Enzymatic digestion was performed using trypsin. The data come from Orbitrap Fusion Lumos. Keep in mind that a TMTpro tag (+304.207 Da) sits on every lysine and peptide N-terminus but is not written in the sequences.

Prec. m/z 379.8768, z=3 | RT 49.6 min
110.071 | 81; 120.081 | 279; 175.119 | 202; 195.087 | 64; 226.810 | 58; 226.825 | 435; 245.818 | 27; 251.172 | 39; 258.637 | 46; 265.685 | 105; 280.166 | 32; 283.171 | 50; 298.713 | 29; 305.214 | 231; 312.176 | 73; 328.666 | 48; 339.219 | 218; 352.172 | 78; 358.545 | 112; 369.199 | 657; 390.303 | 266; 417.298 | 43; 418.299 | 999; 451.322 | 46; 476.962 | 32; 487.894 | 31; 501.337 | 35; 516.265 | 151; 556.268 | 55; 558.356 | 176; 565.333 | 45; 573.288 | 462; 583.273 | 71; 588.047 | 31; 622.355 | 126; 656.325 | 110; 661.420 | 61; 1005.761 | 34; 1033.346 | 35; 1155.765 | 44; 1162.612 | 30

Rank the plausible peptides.
LM(+15.99)GFGHR 99%

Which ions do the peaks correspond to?
immonium H (110.071), immonium F (120.081), y1 (175.119), internal GH (195.087), y4^2 (258.637), whole tag (305.214), y2 (312.176), y3-NH3 (352.172), precursor-CH4SO^3 (358.545), y3 (369.199), a1 (390.303), b1 (418.299), b2-CH4SO (501.337), y4 (516.265), b3-CH4SO (558.356), b2 (565.333), y5 (573.288), b3 (622.355), y6-CH4SO (656.325)